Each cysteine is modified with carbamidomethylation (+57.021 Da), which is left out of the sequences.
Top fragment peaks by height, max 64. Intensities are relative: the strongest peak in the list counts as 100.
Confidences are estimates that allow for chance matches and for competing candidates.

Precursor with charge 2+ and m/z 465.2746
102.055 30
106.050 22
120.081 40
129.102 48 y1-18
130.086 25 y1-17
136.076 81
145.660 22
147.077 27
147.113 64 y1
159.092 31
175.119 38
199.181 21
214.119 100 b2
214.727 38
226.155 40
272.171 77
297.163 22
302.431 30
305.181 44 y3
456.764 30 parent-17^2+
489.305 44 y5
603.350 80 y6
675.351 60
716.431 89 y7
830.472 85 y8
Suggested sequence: VNINALASK
How sure: high
Close rivals: none
Calculated monoisotopic mass: 928.5342 Da
Mass error: +0.5 ppm
Intensity explained: 51%
Backbone bonds with an ion: 6 of 8
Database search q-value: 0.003
Protein's organism: Homo sapiens
Neutral mass: 928.535 Da
Specificity: one end was not made by the enzyme
Residues the ladder does not order: A5-L6, A7-S8

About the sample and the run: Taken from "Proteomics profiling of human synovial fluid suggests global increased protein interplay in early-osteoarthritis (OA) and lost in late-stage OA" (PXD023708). Sample species: Homo sapiens. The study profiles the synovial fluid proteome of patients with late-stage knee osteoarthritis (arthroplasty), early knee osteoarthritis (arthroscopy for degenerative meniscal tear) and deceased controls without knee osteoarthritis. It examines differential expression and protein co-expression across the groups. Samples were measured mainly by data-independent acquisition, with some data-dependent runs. The sample: material: synovial fluid; clinical group: knee osteoarthritis. The enzyme used for digestion was trypsin. Instrument: Q Exactive HF-X (fragmentation by HCD).